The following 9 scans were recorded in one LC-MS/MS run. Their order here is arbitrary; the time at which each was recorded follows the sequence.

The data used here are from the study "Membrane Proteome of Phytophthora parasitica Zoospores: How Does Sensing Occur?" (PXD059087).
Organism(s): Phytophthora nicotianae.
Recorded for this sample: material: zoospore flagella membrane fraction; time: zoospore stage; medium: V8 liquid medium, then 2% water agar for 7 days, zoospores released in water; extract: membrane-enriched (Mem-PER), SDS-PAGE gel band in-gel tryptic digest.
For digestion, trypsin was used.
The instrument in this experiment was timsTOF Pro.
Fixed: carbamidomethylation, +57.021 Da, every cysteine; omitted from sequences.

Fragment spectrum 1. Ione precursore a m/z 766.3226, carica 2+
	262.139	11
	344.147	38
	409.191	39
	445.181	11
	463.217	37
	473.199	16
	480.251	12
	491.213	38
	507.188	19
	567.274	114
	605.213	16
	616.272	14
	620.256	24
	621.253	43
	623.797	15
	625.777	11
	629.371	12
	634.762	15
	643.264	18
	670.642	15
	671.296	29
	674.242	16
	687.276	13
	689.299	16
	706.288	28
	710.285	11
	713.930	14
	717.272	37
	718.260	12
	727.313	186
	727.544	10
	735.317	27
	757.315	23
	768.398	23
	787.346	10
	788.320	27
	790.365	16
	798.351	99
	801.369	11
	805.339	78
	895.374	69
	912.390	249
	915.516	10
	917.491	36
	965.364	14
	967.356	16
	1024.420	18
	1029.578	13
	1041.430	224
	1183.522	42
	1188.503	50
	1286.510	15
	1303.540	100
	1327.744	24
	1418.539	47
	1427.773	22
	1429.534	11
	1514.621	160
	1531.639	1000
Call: LDDFENACSAFDK (prob. 0.99)
Fragment annotation:
	262.139	11 y2
	344.147	38 b3
	409.191	39 n/a
	445.181	11 n/a
	463.217	37 y4-17
	473.199	16 b4-18
	480.251	12 y4
	491.213	38 b4
	507.188	19 n/a
	567.274	114 y5
	605.213	16 n/a
	616.272	14 n/a
	620.256	24 b5
	621.253	43 n/a
	623.797	15 n/a
	625.777	11 n/a
	629.371	12 n/a
	634.762	15 n/a
	643.264	18 y11-18^2
	670.642	15 n/a
	671.296	29 n/a
	674.242	16 n/a
	687.276	13 n/a
	689.299	16 n/a
	706.288	28 n/a
	710.285	11 y6-17
	713.930	14 n/a
	717.272	37 b6-17
	718.260	12 n/a
	727.313	186 y6
	727.544	10 n/a
	735.317	27 n/a
	757.315	23 precursor-18^2
	768.398	23 n/a
	787.346	10 n/a
	788.320	27 b7-17
	790.365	16 n/a
	798.351	99 y7
	801.369	11 n/a
	805.339	78 b7
	895.374	69 y8-17
	912.390	249 y8
	915.516	10 n/a
	917.491	36 n/a
	965.364	14 b8
	967.356	16 n/a
	1024.420	18 y9-17
	1029.578	13 n/a
	1041.430	224 y9
	1183.522	42 n/a
	1188.503	50 y10
	1286.510	15 y11-17
	1303.540	100 y11
	1327.744	24 n/a
	1418.539	47 y12
	1427.773	22 n/a
	1429.534	11 n/a
	1514.621	160 n/a
	1531.639	1000 precursor
Eluted at 26.2 min

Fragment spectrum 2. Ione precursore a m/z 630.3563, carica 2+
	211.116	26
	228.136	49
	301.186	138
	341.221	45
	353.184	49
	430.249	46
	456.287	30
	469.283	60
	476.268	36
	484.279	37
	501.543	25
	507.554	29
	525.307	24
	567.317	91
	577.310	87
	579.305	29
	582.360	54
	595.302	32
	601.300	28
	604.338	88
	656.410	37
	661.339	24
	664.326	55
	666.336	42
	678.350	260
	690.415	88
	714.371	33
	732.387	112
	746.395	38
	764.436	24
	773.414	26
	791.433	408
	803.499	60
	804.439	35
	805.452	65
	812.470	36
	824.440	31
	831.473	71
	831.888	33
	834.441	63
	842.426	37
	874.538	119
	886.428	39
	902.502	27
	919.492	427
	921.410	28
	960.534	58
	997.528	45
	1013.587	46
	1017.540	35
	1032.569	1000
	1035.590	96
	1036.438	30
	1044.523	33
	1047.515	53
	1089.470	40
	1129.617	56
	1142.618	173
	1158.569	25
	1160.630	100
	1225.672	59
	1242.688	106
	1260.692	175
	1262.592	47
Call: VQLQLTFEPGK (prob. 0.99)
Fragment annotation:
	211.116	26 n/a
	228.136	49 b2
	301.186	138 y3
	341.221	45 b3
	353.184	49 n/a
	430.249	46 n/a
	456.287	30 LQLT internal
	469.283	60 b4
	476.268	36 n/a
	484.279	37 n/a
	501.543	25 n/a
	507.554	29 n/a
	525.307	24 n/a
	567.317	91 n/a
	577.310	87 n/a
	579.305	29 n/a
	582.360	54 b5
	595.302	32 n/a
	601.300	28 n/a
	604.338	88 n/a
	656.410	37 n/a
	661.339	24 n/a
	664.326	55 n/a
	666.336	42 n/a
	678.350	260 y6
	690.415	88 n/a
	714.371	33 n/a
	732.387	112 n/a
	746.395	38 n/a
	764.436	24 n/a
	773.414	26 y7-18
	791.433	408 y7
	803.499	60 n/a
	804.439	35 n/a
	805.452	65 n/a
	812.470	36 b7-18
	824.440	31 n/a
	831.473	71 n/a
	831.888	33 n/a
	834.441	63 n/a
	842.426	37 n/a
	874.538	119 n/a
	886.428	39 n/a
	902.502	27 n/a
	919.492	427 y8
	921.410	28 n/a
	960.534	58 n/a
	997.528	45 n/a
	1013.587	46 n/a
	1017.540	35 n/a
	1032.569	1000 y9
	1035.590	96 n/a
	1036.438	30 n/a
	1044.523	33 n/a
	1047.515	53 n/a
	1089.470	40 n/a
	1129.617	56 n/a
	1142.618	173 y10-18
	1158.569	25 n/a
	1160.630	100 y10
	1225.672	59 n/a
	1242.688	106 n/a
	1260.692	175 n/a
	1262.592	47 n/a
Eluted at 30.1 min

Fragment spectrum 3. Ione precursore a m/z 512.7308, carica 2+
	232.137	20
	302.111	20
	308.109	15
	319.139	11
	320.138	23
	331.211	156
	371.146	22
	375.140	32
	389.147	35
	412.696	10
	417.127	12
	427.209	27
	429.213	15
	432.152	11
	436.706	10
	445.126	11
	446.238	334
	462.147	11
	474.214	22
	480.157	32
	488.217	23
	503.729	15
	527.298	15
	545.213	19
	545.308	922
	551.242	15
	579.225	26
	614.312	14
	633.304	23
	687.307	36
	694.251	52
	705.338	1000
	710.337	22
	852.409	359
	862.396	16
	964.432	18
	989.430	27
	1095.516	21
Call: GDFCVDVGR (prob. 0.99)
Fragment annotation:
	232.137	20 n/a
	302.111	20 b3-18
	308.109	15 FC internal
	319.139	11 n/a
	320.138	23 n/a
	331.211	156 y3
	371.146	22 n/a
	375.140	32 n/a
	389.147	35 n/a
	412.696	10 n/a
	417.127	12 n/a
	427.209	27 n/a
	429.213	15 y4-17
	432.152	11 n/a
	436.706	10 n/a
	445.126	11 n/a
	446.238	334 y4
	462.147	11 b4-18
	474.214	22 n/a
	480.157	32 b4
	488.217	23 n/a
	503.729	15 precursor-18^2
	527.298	15 y5-18
	545.213	19 n/a
	545.308	922 y5
	551.242	15 n/a
	579.225	26 b5
	614.312	14 n/a
	633.304	23 n/a
	687.307	36 n/a
	694.251	52 b6
	705.338	1000 y6
	710.337	22 n/a
	852.409	359 y7
	862.396	16 n/a
	964.432	18 n/a
	989.430	27 n/a
	1095.516	21 n/a
Eluted at 19.2 min

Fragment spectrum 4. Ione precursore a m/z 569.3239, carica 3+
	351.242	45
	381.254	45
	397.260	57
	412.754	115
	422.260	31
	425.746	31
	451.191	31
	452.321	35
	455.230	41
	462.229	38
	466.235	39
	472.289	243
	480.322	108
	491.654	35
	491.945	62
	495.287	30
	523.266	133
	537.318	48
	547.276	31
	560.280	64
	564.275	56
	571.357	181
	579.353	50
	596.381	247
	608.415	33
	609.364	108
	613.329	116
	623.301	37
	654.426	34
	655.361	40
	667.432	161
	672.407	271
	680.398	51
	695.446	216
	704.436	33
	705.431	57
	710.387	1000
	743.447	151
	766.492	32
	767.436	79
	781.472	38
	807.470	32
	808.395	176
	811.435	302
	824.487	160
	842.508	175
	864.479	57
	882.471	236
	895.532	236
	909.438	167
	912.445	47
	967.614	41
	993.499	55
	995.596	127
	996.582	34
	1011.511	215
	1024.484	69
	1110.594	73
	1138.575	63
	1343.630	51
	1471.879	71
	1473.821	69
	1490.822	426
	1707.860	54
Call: SKPIGIVEATPDTHIK (prob. 0.99)
Fragment annotation:
	351.242	45 n/a
	381.254	45 PIGI internal
	397.260	57 y3
	412.754	115 b8^2
	422.260	31 n/a
	425.746	31 n/a
	451.191	31 n/a
	452.321	35 n/a
	455.230	41 n/a
	462.229	38 n/a
	466.235	39 n/a
	472.289	243 n/a
	480.322	108 PIGIV internal
	491.654	35 n/a
	491.945	62 n/a
	495.287	30 n/a
	523.266	133 n/a
	537.318	48 n/a
	547.276	31 y10-17^2
	560.280	64 n/a
	564.275	56 n/a
	571.357	181 n/a
	579.353	50 b6-17
	596.381	247 b6
	608.415	33 n/a
	609.364	108 PIGIVE internal
	613.329	116 y5
	623.301	37 n/a
	654.426	34 n/a
	655.361	40 b13^2
	667.432	161 n/a
	672.407	271 n/a
	680.398	51 n/a
	695.446	216 b7
	704.436	33 n/a
	705.431	57 n/a
	710.387	1000 y6
	743.447	151 n/a
	766.492	32 n/a
	767.436	79 n/a
	781.472	38 n/a
	807.470	32 b8-17
	808.395	176 n/a
	811.435	302 y7
	824.487	160 b8
	842.508	175 n/a
	864.479	57 y8-18
	882.471	236 y8
	895.532	236 b9
	909.438	167 n/a
	912.445	47 n/a
	967.614	41 n/a
	993.499	55 y9-18
	995.596	127 n/a
	996.582	34 b10
	1011.511	215 y9
	1024.484	69 n/a
	1110.594	73 y10
	1138.575	63 n/a
	1343.630	51 n/a
	1471.879	71 n/a
	1473.821	69 y14-17
	1490.822	426 y14
	1707.860	54 n/a
Eluted at 16.3 min

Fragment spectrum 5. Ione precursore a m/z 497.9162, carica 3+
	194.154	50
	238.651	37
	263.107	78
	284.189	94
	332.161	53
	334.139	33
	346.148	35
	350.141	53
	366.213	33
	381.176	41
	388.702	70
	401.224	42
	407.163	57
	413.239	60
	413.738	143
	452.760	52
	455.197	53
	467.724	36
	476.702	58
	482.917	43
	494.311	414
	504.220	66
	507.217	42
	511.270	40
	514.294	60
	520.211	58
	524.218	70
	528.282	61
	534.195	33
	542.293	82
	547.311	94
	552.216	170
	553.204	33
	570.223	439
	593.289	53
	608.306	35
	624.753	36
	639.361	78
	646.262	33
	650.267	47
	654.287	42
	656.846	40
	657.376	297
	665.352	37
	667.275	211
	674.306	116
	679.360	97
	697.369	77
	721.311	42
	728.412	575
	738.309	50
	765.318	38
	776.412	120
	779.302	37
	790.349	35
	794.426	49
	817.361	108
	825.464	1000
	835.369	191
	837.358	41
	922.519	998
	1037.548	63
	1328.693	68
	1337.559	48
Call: YGSFDPPAYPIHK (prob. 0.99)
Fragment annotation:
	194.154	50 n/a
	238.651	37 n/a
	263.107	78 n/a
	284.189	94 n/a
	332.161	53 PAY internal
	334.139	33 n/a
	346.148	35 n/a
	350.141	53 n/a
	366.213	33 n/a
	381.176	41 DPPA internal
	388.702	70 n/a
	401.224	42 n/a
	407.163	57 n/a
	413.239	60 y7^2
	413.738	143 n/a
	452.760	52 n/a
	455.197	53 b4
	467.724	36 n/a
	476.702	58 n/a
	482.917	43 n/a
	494.311	414 y4
	504.220	66 n/a
	507.217	42 n/a
	511.270	40 YPIH internal
	514.294	60 n/a
	520.211	58 n/a
	524.218	70 n/a
	528.282	61 n/a
	534.195	33 n/a
	542.293	82 n/a
	547.311	94 n/a
	552.216	170 b5-18
	553.204	33 n/a
	570.223	439 b5
	593.289	53 n/a
	608.306	35 n/a
	624.753	36 n/a
	639.361	78 n/a
	646.262	33 n/a
	650.267	47 n/a
	654.287	42 n/a
	656.846	40 n/a
	657.376	297 y5
	665.352	37 n/a
	667.275	211 b6
	674.306	116 n/a
	679.360	97 PAYPIH internal
	697.369	77 n/a
	721.311	42 n/a
	728.412	575 y6
	738.309	50 n/a
	765.318	38 n/a
	776.412	120 n/a
	779.302	37 n/a
	790.349	35 n/a
	794.426	49 n/a
	817.361	108 b8-18
	825.464	1000 y7
	835.369	191 b8
	837.358	41 n/a
	922.519	998 y8
	1037.548	63 y9
	1328.693	68 n/a
	1337.559	48 n/a
Eluted at 22.5 min

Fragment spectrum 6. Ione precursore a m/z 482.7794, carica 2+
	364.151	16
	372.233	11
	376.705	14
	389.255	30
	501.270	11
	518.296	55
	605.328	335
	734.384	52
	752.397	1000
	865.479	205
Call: VLFSEITR (prob. 0.99)
Fragment annotation:
	364.151	16 FSE internal
	372.233	11 n/a
	376.705	14 y6^2
	389.255	30 y3
	501.270	11 y4-17
	518.296	55 y4
	605.328	335 y5
	734.384	52 y6-18
	752.397	1000 y6
	865.479	205 y7
Eluted at 25.4 min

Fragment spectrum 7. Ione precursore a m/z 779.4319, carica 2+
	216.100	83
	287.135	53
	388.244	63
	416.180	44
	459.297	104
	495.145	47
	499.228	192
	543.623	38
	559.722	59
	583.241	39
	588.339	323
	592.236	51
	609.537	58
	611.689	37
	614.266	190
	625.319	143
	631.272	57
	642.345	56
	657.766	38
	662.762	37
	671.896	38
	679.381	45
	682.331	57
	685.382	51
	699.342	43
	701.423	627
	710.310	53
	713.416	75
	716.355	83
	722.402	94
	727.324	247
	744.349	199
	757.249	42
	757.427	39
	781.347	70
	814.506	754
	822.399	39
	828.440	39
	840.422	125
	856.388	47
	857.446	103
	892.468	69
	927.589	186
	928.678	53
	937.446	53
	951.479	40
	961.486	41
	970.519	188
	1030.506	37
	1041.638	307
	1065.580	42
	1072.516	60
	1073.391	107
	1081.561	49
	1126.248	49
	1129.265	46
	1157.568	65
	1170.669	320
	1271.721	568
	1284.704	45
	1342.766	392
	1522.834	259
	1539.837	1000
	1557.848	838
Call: NTATENLLIEALQK (prob. 0.99)
Fragment annotation:
	216.100	83 b2
	287.135	53 b3
	388.244	63 n/a
	416.180	44 ATEN internal
	459.297	104 y4
	495.145	47 n/a
	499.228	192 n/a
	543.623	38 n/a
	559.722	59 n/a
	583.241	39 n/a
	588.339	323 y5
	592.236	51 n/a
	609.537	58 n/a
	611.689	37 n/a
	614.266	190 n/a
	625.319	143 n/a
	631.272	57 b6
	642.345	56 n/a
	657.766	38 n/a
	662.762	37 n/a
	671.896	38 n/a
	679.381	45 n/a
	682.331	57 n/a
	685.382	51 n/a
	699.342	43 n/a
	701.423	627 y6
	710.310	53 n/a
	713.416	75 n/a
	716.355	83 n/a
	722.402	94 y13^2
	727.324	247 b7-17
	744.349	199 b7
	757.249	42 n/a
	757.427	39 n/a
	781.347	70 n/a
	814.506	754 y7
	822.399	39 n/a
	828.440	39 n/a
	840.422	125 b8-17
	856.388	47 n/a
	857.446	103 b8
	892.468	69 n/a
	927.589	186 y8
	928.678	53 n/a
	937.446	53 n/a
	951.479	40 n/a
	961.486	41 n/a
	970.519	188 b9
	1030.506	37 n/a
	1041.638	307 y9
	1065.580	42 n/a
	1072.516	60 n/a
	1073.391	107 n/a
	1081.561	49 b10-18
	1126.248	49 n/a
	1129.265	46 n/a
	1157.568	65 n/a
	1170.669	320 y10
	1271.721	568 y11
	1284.704	45 n/a
	1342.766	392 y12
	1522.834	259 n/a
	1539.837	1000 n/a
	1557.848	838 precursor
Eluted at 34.4 min

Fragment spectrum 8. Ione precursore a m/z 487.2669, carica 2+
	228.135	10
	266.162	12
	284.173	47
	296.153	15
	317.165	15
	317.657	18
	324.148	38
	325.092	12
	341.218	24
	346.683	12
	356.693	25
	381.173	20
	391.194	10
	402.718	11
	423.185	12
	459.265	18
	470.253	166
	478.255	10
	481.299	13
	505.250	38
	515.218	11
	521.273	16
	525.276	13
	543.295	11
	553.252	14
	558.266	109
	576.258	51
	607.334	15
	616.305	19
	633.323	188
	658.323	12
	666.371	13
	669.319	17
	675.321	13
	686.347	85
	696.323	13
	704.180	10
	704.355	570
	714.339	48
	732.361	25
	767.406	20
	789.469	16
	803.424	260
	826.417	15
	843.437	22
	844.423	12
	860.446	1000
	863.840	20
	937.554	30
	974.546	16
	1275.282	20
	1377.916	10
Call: IGVAYWHK (prob. 0.99)
Fragment annotation:
	228.135	10 GVA internal
	266.162	12 y2-18
	284.173	47 y2
	296.153	15 WH-28 internal
	317.165	15 y4^2
	317.657	18 n/a
	324.148	38 WH internal
	325.092	12 n/a
	341.218	24 b4
	346.683	12 n/a
	356.693	25 n/a
	381.173	20 n/a
	391.194	10 n/a
	402.718	11 n/a
	423.185	12 n/a
	459.265	18 n/a
	470.253	166 y3
	478.255	10 n/a
	481.299	13 n/a
	505.250	38 n/a
	515.218	11 n/a
	521.273	16 n/a
	525.276	13 n/a
	543.295	11 n/a
	553.252	14 n/a
	558.266	109 n/a
	576.258	51 n/a
	607.334	15 n/a
	616.305	19 n/a
	633.323	188 y4
	658.323	12 n/a
	666.371	13 n/a
	669.319	17 n/a
	675.321	13 n/a
	686.347	85 n/a
	696.323	13 n/a
	704.180	10 n/a
	704.355	570 y5
	714.339	48 n/a
	732.361	25 n/a
	767.406	20 n/a
	789.469	16 n/a
	803.424	260 y6
	826.417	15 n/a
	843.437	22 n/a
	844.423	12 n/a
	860.446	1000 y7
	863.840	20 n/a
	937.554	30 n/a
	974.546	16 n/a
	1275.282	20 n/a
	1377.916	10 n/a
Eluted at 15.2 min

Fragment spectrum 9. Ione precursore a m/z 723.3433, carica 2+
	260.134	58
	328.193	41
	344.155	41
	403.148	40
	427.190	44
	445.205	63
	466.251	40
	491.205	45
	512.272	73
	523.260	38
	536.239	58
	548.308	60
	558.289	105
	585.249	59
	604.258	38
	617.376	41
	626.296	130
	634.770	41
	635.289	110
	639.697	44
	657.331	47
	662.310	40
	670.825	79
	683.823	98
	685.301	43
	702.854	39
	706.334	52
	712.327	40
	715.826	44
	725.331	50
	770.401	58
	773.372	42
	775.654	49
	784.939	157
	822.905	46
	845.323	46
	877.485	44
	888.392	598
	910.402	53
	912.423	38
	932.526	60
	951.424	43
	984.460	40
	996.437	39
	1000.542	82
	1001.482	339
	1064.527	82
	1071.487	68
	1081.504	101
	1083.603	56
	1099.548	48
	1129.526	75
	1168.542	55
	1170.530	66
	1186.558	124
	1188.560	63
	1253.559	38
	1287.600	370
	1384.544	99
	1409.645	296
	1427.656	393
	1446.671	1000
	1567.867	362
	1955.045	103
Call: SATGQIDFNSFMK (prob. 0.99)
Fragment annotation:
	260.134	58 n/a
	328.193	41 n/a
	344.155	41 n/a
	403.148	40 n/a
	427.190	44 b5-18
	445.205	63 b5
	466.251	40 n/a
	491.205	45 n/a
	512.272	73 n/a
	523.260	38 n/a
	536.239	58 n/a
	548.308	60 n/a
	558.289	105 b6
	585.249	59 n/a
	604.258	38 n/a
	617.376	41 n/a
	626.296	130 y5
	634.770	41 n/a
	635.289	110 y11-18^2
	639.697	44 n/a
	657.331	47 n/a
	662.310	40 n/a
	670.825	79 y12-18^2
	683.823	98 n/a
	685.301	43 n/a
	702.854	39 n/a
	706.334	52 n/a
	712.327	40 n/a
	715.826	44 n/a
	725.331	50 n/a
	770.401	58 n/a
	773.372	42 y6
	775.654	49 n/a
	784.939	157 n/a
	822.905	46 n/a
	845.323	46 n/a
	877.485	44 n/a
	888.392	598 y7
	910.402	53 n/a
	912.423	38 n/a
	932.526	60 n/a
	951.424	43 n/a
	984.460	40 y8-17
	996.437	39 n/a
	1000.542	82 n/a
	1001.482	339 y8
	1064.527	82 n/a
	1071.487	68 n/a
	1081.504	101 n/a
	1083.603	56 n/a
	1099.548	48 n/a
	1129.526	75 y9
	1168.542	55 b11
	1170.530	66 n/a
	1186.558	124 y10
	1188.560	63 n/a
	1253.559	38 n/a
	1287.600	370 y11
	1384.544	99 n/a
	1409.645	296 n/a
	1427.656	393 n/a
	1446.671	1000 n/a
	1567.867	362 n/a
	1955.045	103 n/a
Eluted at 31.3 min